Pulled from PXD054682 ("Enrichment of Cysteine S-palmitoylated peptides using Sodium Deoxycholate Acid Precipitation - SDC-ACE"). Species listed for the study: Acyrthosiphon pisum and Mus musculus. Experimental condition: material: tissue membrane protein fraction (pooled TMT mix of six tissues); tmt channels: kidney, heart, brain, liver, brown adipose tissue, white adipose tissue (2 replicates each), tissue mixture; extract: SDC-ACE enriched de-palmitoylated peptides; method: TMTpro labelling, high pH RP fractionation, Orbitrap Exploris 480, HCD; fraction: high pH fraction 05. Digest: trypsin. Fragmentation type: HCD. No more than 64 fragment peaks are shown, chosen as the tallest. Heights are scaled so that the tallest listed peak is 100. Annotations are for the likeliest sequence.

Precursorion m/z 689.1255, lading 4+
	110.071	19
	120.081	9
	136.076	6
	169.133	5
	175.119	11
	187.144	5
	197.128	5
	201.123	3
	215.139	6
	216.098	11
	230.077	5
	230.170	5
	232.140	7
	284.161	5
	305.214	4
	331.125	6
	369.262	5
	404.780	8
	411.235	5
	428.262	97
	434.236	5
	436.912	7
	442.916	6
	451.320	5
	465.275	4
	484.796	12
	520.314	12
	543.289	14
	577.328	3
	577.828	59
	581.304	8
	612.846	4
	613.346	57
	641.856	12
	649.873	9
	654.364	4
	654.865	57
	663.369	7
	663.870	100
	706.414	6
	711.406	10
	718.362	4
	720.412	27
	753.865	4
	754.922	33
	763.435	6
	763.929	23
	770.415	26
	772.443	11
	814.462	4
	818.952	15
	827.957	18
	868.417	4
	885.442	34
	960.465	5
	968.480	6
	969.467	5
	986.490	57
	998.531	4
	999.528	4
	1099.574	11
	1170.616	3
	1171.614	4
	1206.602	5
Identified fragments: y1 = 175.12 | y2 = 232.14 | y4 = 428.26 | y5 = 543.29 | y7 = 770.42 | y8 = 885.44 | y9 = 986.49 | y10 = 1099.57 | b1^2 = 369.26 | b2^2 = 404.78 | b3^2 = 484.80 | b4^2 = 520.31 | b5^2 = 577.83 | b6^2 = 613.35 | b7^2 = 663.87 | b8^2 = 720.41 | b9^2 = 763.93 | b10^2 = 827.96 | y4-17 = 411.24 | y8-17 = 868.42 | y9-18 = 968.48 | y9-17 = 969.47 | b7-18^2 = 654.87 | b8-18^2 = 711.41 | b9-18^2 = 754.92 | b10-18^2 = 818.95 | internal PV-28 = 169.13 | internal TL-28 = 187.14 | internal PV = 197.13 | internal LS = 201.12 | internal TL = 215.14 | internal SQ = 216.10 | internal N[Deamidated]N = 230.08 | internal TN[Deamidated]N = 331.13 | intact tag = 305.21
Suggested sequence: [TMTpro]-K[TMTpro]AC[Carbamidomethyl]ADATLSQITN[Deamidated]NIDPVGR
Confidence in the match: 0.98
Runners-up: nothing close
Theoretical neutral mass: 2752.4675 Da | Precursor mass error: +2.0 ppm | Share of listed intensity explained: 81% | Bonds covered: 17 of 19 | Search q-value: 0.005 | Source protein: Guanine nucleotide-binding protein G(I)/G(S)/G(T) subunit beta-1 (Gnb1, P62874) | Organism: Mus musculus | Neutral mass: 2752.473 Da